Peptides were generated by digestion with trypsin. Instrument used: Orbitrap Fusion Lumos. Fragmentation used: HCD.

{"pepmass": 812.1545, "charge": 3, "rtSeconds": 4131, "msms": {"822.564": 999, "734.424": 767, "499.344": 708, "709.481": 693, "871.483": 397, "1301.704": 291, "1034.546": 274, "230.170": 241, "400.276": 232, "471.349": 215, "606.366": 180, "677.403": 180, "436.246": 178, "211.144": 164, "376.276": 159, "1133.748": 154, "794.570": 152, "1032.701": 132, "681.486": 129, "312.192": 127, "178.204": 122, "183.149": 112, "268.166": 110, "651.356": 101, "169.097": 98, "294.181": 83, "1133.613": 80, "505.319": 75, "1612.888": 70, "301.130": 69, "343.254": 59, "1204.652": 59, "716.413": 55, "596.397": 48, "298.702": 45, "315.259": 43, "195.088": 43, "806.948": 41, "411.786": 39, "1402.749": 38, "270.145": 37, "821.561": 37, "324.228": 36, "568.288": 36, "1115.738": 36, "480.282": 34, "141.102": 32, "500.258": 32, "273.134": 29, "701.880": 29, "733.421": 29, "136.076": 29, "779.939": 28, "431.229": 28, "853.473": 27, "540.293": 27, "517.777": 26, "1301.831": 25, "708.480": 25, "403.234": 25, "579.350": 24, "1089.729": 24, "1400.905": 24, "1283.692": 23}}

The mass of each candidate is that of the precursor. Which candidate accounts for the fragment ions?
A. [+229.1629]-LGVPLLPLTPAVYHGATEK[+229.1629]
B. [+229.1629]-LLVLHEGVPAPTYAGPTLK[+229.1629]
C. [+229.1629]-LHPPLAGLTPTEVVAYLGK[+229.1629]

Candidate A.

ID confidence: 99%
Peak annotations: 822.564 b6; 734.424 y5; 499.344 b3; 709.481 b5; 871.483 y6; 1301.704 y10; 1034.546 y7; 230.170 cleaved tag; 400.276 b2; 471.349 a3; 606.366 y3; 677.403 y4; 436.246 y6^2+; 211.144 PL internal; 376.276 y1; 1133.748 b9; 794.570 a6; 1032.701 b8; 681.486 a5; 312.192 PLT internal; 183.149 PL-CO internal; 268.166 PAV internal; 651.356 y10^2+; 169.097 PA internal; 294.181 PLT-H2O internal; 1133.613 y8; 505.319 y2; 1612.888 y13; 301.130 YH internal; 343.254 b1; 1204.652 y9; 716.413 y5-H2O; 596.397 b4; 315.259 a1; 195.088 HG internal; 806.948 y13^2+; 1402.749 y11; 270.145 TPA internal; 324.228 PLL internal; 568.288 PAVYH internal; 1115.738 b9-H2O; 480.282 PLTPA internal; 141.102 PA-CO internal; 273.134 YH-CO internal; 701.880 y11^2+; 136.076 Y immonium; 431.229 PAVY internal; 853.473 y6-H2O; 517.777 y7^2+; 1301.831 b11; 579.350 PLTPAV internal; 1400.905 b12; 1283.692 y10-H2O